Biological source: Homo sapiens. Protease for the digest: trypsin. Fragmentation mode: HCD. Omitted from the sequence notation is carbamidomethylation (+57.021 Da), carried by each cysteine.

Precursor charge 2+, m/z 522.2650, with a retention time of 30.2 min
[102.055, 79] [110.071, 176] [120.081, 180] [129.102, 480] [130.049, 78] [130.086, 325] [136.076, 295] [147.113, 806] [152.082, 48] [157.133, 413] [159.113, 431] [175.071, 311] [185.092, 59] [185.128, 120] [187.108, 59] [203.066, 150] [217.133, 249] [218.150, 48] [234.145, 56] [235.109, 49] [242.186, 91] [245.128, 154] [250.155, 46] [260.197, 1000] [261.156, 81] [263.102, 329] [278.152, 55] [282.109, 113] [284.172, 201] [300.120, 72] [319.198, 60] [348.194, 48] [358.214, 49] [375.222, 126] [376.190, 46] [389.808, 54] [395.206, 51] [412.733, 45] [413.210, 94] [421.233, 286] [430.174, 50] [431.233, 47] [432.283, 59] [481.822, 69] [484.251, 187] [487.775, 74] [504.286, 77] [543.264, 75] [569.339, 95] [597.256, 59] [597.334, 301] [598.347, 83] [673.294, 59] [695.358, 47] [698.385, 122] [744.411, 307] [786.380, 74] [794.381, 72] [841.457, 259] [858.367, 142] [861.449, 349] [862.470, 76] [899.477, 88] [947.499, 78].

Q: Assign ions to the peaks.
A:
  102.055 imm(E)
  110.071 imm(H)
  120.081 imm(F)
  129.102 y1-H2O+
  130.086 y1-NH3+
  147.113 y1+
  175.071 a2+
  203.066 b2+
  282.109 b3-H2O+
  284.172 y2+
  300.120 b3+
  358.214 internal-PFL
  395.206 y3-H2O+
  413.210 y3+
  421.233 y7++
  484.251 y4+
  597.334 y5+
  744.411 y6+
  841.457 y7+

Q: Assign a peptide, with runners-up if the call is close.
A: DSPFLAEHK, 90%

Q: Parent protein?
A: Liprin-beta-2 (PPFIBP2, Q8ND30), residues 413 to 421.